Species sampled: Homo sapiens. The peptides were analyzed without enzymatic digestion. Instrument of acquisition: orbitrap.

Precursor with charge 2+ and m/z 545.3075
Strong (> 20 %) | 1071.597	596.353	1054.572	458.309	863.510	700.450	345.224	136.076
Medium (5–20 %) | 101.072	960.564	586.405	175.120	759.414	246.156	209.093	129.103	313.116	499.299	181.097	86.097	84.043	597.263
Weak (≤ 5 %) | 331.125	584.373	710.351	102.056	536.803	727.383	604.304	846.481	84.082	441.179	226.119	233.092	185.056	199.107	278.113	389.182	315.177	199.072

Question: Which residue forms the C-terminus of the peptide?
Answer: Residue: arginine (R).

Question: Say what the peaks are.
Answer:
* 84.043 = imm. E-H2O
* 84.082 = imm. K-NH3
* 86.097 = imm. L/I
* 102.056 = a1
* 136.076 = imm. Y
* 175.120 = y1
* 199.107 = a2
* 209.093 = b2-H2O
* 246.156 = y2
* 345.224 = y3
* 458.309 = y4
* 586.405 = y5
* 700.450 = y6
* 727.383 = b6-H2O
* 846.481 = y7-NH3
* 863.510 = y7
* 960.564 = y8

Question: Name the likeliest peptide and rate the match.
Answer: EPYNKIVAR
Confidence: 0.99
Close rivals: none close
Probably co-isolated: DSQYPPVQR [z=2] - b3 331.125, y4 499.299, y5 596.353, y6 759.414